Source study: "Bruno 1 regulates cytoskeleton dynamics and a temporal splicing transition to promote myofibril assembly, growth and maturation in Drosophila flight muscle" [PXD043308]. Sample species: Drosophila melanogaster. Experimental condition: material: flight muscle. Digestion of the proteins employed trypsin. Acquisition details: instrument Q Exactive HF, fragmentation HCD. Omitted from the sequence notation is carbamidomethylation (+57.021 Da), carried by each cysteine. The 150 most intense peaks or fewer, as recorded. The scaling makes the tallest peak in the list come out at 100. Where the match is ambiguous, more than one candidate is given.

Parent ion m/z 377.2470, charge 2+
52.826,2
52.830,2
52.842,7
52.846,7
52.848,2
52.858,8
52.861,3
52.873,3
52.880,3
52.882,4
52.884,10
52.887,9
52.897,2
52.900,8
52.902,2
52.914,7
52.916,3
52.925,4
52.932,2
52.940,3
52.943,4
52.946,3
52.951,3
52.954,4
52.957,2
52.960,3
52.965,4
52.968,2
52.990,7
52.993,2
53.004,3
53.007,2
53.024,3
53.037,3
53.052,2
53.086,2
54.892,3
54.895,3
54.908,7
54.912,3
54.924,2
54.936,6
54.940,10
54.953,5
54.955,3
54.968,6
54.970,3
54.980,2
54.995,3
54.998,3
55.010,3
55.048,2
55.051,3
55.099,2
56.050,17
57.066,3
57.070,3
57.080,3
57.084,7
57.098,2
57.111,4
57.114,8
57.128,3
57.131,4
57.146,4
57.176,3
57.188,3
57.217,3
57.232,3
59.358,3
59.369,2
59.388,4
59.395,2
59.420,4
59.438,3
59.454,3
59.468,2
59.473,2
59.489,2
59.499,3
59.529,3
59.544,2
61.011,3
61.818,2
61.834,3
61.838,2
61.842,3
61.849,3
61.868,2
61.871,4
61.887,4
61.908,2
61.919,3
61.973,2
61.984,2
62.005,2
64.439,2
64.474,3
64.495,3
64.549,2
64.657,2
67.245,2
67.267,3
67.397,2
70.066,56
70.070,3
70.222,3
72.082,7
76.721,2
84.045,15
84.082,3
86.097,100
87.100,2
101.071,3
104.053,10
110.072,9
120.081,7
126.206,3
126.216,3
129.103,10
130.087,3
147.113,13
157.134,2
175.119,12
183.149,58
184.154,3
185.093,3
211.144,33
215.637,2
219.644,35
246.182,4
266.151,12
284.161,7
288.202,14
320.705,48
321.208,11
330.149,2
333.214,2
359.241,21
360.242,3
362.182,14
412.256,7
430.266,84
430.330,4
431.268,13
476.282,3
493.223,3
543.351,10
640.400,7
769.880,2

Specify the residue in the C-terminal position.
That is lysine (K).

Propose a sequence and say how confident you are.
LPLPSVK
Probability correct: 0.95
Not ruled out: none

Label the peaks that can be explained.
86.10 -> immonium L/I | 430.27 -> y4 | 183.15 -> a2 | 70.07 -> immonium P | 320.71 -> y6(2+) | 211.14 -> b2 | 147.11 -> y1 | 431.27 -> y4 13C | 266.15 -> int PSV-18 | 321.21 -> y6(2+) 13C | 129.10 -> y1-18 | 543.35 -> y5 | 640.40 -> y6 | 72.08 -> immonium V | 412.26 -> y4-18 | 284.16 -> int PSV | 246.18 -> y2 | 84.08 -> immonium K-17 | 130.09 -> y1-17 | 184.15 -> a2 13C | 185.09 -> int PS | 87.10 -> immonium L/I 13C | 215.64 -> y4(2+) | 333.21 -> y3

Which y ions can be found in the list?
y1, y2, y3, y4, y5 and y6.

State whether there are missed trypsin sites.
None.